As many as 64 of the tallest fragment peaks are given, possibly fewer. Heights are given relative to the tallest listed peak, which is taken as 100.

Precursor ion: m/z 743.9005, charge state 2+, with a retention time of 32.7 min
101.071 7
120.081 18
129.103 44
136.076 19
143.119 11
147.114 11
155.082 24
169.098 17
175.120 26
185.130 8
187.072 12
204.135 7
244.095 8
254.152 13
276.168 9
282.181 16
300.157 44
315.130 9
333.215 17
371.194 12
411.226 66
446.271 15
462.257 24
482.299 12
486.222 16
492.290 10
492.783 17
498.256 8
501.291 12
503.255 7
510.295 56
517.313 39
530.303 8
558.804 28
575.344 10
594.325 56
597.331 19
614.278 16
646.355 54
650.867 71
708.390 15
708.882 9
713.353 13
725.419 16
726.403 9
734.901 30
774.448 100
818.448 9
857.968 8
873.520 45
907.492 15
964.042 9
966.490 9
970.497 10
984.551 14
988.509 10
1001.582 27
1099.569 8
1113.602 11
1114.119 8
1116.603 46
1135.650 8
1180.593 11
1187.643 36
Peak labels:
ion	m/z
y7	774.45
y12^2	650.87
y11^2	594.33
y6	646.36
y10	1116.60
y8	873.52
b3	300.16
y5	517.31
y11	1187.64
p-H2O^2	734.90
y10^2	558.80
y9	1001.58
y1	175.12
y9-NH3^2	492.78
b5	486.22
b6	614.28
y4	446.27
y13^2	708.39
y9-NH3	984.55
b7	713.35
b4	371.19
b2	187.07
y9^2	501.29
b9	970.50
y9-H2O^2	492.29
int. ADQ	315.13
y2	276.17
int. DQ	244.10
int. IA	185.13
y10-NH3	1099.57
Q immonium	101.07
Putative peptide: ADIADQVKEAGITR
Conf.: confident
Mods: none; Backbone bonds with an ion: 12 of 13; From protein: Cobalt-precorrin 4 C11-methyltransferase (SAMN02745219_00952, A0A1M6DL96); Protein positions: 205-218; Observed mass: 1485.786 Da; Order taken from the database: G11-I12

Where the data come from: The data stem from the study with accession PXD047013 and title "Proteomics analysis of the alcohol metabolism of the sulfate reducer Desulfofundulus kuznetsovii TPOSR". The sample was obtained from Desulfofundulus sp. TPOSR. Proteins were cut into peptides with trypsin. Instrument: Orbitrap Exploris 480; fragmentation: HCD.